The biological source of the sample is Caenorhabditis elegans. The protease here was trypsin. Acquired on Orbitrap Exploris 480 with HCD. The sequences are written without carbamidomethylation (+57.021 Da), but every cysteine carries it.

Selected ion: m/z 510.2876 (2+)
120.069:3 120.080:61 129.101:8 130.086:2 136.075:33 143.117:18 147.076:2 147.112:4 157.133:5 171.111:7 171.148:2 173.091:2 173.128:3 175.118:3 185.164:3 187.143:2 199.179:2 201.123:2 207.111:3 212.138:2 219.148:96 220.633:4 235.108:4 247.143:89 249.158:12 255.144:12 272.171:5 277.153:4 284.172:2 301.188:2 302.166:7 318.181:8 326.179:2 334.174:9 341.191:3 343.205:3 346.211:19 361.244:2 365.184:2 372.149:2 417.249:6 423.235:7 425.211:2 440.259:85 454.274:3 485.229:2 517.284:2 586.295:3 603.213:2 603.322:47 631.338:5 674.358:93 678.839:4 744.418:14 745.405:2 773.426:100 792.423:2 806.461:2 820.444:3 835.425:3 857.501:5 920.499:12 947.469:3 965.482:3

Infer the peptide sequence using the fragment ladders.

Neutral precursor mass: 1018.561 Da, from m/z 510.2876 at charge 2+.

Starting from water plus a proton (19.018), the y series reads from the C-terminus:
y1 175.118: +156.100 = R
y2 272.171: +97.053 = P
y3 343.205: +71.034 = A
y4 440.259: +97.054 = P
y5 603.322: +163.063 = Y
y6 674.358: +71.036 = A
y7 773.426: +99.068 = V
y8 920.499: +147.073 = F
From the last y ion up to MH+: 99.07 = V

b ladder as read from the N-terminus, with a proton (1.007) as the base:
b2 247.143: +246.136 = tentatively F + V, order unknown
b3 346.211: +99.068 = V
b4 417.249: +71.038 = A

This spectrum was matched to VFVAYPAPR, which has a computed mass of 1018.560 Da.

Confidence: 99%
Explained peaks: 120.08 imm(F) | 136.08 imm(Y) | 143.12 int VA-CO | 171.11 int VA | 175.12 y1 | 207.11 int AY-CO | 219.15 a2 | 220.63 y4++ | 235.11 int AY | 247.14 b2 | 255.14 y2-NH3 | 272.17 y2 | 302.17 y5++ | 318.18 int FVA | 326.18 y3-NH3 | 334.17 int VAY | 343.21 y3 | 346.21 b3 | 417.25 b4 | 423.24 y4-NH3 | 440.26 y4 | 586.30 y5-NH3 | 603.32 y5 | 674.36 y6 | 773.43 y7 | 920.50 y8